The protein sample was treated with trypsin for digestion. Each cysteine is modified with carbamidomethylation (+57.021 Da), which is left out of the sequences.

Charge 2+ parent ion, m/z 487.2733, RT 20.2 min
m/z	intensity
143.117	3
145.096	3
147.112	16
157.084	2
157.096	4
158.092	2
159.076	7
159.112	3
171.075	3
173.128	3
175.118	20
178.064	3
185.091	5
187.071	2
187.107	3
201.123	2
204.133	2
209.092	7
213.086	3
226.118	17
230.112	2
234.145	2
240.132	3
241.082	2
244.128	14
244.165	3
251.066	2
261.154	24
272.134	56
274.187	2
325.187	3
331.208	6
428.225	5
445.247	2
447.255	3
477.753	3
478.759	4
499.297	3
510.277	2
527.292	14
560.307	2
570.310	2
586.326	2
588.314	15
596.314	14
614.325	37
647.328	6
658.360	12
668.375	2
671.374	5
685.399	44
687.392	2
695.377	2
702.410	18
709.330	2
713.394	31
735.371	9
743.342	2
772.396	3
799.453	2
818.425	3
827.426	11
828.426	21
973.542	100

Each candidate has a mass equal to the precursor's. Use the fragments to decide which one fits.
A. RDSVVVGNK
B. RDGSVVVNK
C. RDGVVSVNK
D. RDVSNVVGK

Candidate C, RDGVVSVNK.

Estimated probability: 99%
Interpreted peaks:
y1 147.112
y2 261.154
y4 447.255
y7 702.410
b2 272.134
b4 428.225
b5 527.292
b6 614.325
b7 713.394
b8 827.426
y2-17 244.128
b6-18 596.314
b7-18 695.377
a5 499.297
a6 586.326
a7 685.399
precursor-17^2 478.759
precursor 973.542
int. GV 157.096
int. VS-28 159.112
int. VS 187.107